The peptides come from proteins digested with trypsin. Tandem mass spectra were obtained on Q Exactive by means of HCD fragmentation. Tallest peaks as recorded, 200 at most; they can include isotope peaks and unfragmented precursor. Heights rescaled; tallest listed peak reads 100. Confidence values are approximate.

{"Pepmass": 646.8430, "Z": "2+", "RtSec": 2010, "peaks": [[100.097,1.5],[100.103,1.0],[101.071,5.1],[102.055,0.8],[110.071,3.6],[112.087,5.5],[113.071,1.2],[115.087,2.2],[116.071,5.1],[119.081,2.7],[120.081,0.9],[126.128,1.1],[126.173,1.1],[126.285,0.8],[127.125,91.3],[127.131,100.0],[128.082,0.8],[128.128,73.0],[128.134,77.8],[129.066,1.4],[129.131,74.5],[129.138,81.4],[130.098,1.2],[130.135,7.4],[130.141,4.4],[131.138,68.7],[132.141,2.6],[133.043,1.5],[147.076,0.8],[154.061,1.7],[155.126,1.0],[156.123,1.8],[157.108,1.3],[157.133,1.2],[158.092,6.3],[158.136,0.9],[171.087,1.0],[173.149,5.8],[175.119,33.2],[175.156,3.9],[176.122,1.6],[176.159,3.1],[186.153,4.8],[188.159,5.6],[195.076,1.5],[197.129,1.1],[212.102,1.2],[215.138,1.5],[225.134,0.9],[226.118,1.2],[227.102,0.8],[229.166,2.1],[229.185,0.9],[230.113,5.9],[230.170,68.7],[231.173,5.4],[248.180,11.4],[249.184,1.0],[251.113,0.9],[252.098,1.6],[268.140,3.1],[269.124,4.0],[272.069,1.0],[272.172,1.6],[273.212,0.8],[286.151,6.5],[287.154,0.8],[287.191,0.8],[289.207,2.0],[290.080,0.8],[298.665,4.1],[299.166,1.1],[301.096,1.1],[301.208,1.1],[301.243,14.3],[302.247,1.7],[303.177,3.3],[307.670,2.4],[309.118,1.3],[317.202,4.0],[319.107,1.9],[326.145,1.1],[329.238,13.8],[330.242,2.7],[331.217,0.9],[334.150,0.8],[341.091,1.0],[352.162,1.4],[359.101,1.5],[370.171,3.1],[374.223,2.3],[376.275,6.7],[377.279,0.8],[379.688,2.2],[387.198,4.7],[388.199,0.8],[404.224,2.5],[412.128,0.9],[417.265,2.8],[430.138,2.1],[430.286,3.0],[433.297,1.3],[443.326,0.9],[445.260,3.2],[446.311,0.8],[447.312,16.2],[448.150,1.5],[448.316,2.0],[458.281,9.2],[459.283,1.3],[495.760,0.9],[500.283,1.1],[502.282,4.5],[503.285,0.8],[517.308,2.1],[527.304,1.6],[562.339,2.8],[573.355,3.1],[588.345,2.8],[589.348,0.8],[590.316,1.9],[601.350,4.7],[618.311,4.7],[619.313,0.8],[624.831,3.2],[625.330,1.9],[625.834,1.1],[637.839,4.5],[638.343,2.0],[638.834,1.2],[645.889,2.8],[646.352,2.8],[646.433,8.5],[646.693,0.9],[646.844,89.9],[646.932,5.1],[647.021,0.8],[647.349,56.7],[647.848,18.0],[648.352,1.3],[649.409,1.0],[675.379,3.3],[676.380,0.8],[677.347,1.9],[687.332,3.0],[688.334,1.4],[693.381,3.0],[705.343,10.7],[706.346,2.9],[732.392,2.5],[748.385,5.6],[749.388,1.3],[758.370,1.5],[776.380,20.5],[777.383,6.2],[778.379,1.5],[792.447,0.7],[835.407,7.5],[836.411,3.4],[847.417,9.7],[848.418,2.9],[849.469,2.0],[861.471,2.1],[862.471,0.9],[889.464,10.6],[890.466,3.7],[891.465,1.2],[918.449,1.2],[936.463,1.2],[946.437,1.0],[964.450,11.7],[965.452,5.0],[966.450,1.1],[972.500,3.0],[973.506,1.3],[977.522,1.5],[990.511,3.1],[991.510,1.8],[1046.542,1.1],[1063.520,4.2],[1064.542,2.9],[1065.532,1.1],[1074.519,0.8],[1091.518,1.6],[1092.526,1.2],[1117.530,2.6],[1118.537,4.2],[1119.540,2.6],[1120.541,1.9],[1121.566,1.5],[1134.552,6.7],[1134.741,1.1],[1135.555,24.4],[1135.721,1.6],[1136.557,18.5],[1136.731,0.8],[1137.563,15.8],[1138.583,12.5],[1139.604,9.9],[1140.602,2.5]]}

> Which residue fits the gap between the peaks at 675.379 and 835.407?
Observed 160.028, residue mass 160.031, matched to cysteine (C) with carbamidomethylation.

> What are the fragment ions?
* 101.071 = imm. Q
* 102.055 = imm. E
* 112.087 = imm. R-NH3
* 126.128 = reporter
* 127.125 = reporter
* 127.131 = reporter
* 128.128 = reporter
* 128.134 = reporter
* 129.131 = reporter
* 129.138 = reporter
* 130.135 = reporter
* 130.141 = reporter
* 131.138 = reporter
* 132.141 = reporter iso1
* 133.043 = imm. C(cam)
* 157.108 = y1-H2O
* 158.092 = y1-NH3
* 175.119 = y1
* 176.122 = y1 iso1
* 230.170 = tag ion
* 231.173 = tag ion iso1
* 286.151 = y2-NH3
* 287.154 = y2-NH3 iso1
* 301.096 = internal-C(cam)SA-H2O
* 301.243 = a1
* 302.247 = a1 iso1
* 303.177 = y2
* 319.107 = internal-C(cam)SA
* 329.238 = b1
* 330.242 = b1 iso1
* 387.198 = y3-NH3
* 388.199 = y3-NH3 iso1
* 404.224 = y3
* 430.286 = a2
* 448.150 = internal-EC(cam)SA
* 458.281 = b2
* 459.283 = b2 iso1
* 500.283 = y4-NH3
* 517.308 = y4
* 588.345 = y5
* 589.348 = y5 iso1
* 590.316 = a3
* 618.311 = b3
* 619.313 = b3 iso1
* 637.839 = precursor-H2O++
* 638.343 = precursor-H2O++ iso1
* 646.844 = precursor++
* 647.349 = precursor++ iso1
* 647.848 = precursor++ iso2
* 648.352 = precursor++ iso3
* 675.379 = y6
* 676.380 = y6 iso1
* 677.347 = a4
* 687.332 = b4-H2O
* 688.334 = b4-H2O iso1
* 705.343 = b4
* 706.346 = b4 iso1
* 748.385 = a5
* 749.388 = a5 iso1
* 758.370 = b5-H2O
* 776.380 = b5
* 777.383 = b5 iso1
* 778.379 = b5 iso2
* 835.407 = y7
* 836.411 = y7 iso1
* 861.471 = a6
* 862.471 = a6 iso1
* 889.464 = b6
* 890.466 = b6 iso1
* 891.465 = b6 iso2
* 946.437 = y8-H2O
* 964.450 = y8
* 965.452 = y8 iso1
* 966.450 = y8 iso2
* 972.500 = b7-H2O
* 973.506 = b7-H2O iso1
* 990.511 = b7
* 991.510 = b7 iso1

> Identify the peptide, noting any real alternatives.
(tmt)-VEC(cam)SALTQR
Match confidence: 0.99

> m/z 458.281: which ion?
The peak at m/z 458.281 is assigned to b2, which represents the first 2 residues (VE), charge 1+.

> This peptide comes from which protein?
Cell division control protein 42 homolog (cdc42l, A0A669E8T3), residues 155 to 163 (not unique: other genes encoding it, 2).

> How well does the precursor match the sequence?
With a calculated m/z of 646.8451, the error comes to -3.3 ppm.

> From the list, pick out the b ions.
b1, b2, b3, b4, b5, b6 and b7.